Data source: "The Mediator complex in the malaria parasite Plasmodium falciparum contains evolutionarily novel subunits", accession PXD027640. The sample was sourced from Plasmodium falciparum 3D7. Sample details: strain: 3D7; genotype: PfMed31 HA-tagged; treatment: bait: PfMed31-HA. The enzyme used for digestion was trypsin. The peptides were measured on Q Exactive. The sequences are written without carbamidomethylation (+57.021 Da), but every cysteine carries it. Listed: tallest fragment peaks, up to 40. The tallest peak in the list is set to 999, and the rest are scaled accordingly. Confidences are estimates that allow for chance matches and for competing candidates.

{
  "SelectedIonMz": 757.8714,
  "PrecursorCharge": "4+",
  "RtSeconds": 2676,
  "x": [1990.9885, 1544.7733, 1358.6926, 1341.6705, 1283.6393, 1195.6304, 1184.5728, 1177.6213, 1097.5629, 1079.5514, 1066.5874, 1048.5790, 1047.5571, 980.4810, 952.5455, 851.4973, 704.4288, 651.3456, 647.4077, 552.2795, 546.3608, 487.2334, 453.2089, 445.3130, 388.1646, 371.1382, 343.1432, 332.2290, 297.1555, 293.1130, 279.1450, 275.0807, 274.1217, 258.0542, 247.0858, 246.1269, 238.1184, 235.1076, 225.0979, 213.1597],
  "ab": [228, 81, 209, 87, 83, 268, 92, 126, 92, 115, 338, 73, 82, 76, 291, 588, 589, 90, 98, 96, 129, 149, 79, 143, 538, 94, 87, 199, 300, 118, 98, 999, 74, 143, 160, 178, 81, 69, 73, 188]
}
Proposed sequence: NCIVVIDSHPFTTWYENTFGTTLGKK
Confidence: 0.90
Molecular formula: C138H206N34O41S
Calculated mass: 3027.4800 Da
Matched intensity: 82%
Bonds covered: 15 of 25
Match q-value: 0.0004
From protein: 40S ribosomal protein S8 (PF3D7_1408600, Q8IM10)
Protein positions: 99-124
Taxon: Plasmodium falciparum
Order taken from the database: N1-C2, V5-H9, P10-T13, G24-K26
Ions assigned: 213.16 = int IV | 225.10 = int SH | 246.13 = int CI-CO | 247.09 = a2 | 258.05 = b2-NH3 | 274.12 = int CI | 275.08 = b2 | 293.11 = int YE | 332.23 = y3 | 371.14 = b3-NH3 | 388.16 = b3 | 445.31 = y4 | 453.21 = int IDSH | 487.23 = b4 | 546.36 = y5 | 647.41 = y6 | 704.43 = y7 | 851.50 = y8 | 952.55 = y9 | 1048.58 = y10-H2O | 1066.59 = y10 | 1177.62 = y11-H2O | 1195.63 = y11 | 1341.67 = y12-NH3 | 1358.69 = y12 | 1544.77 = y13 | 1990.99 = y17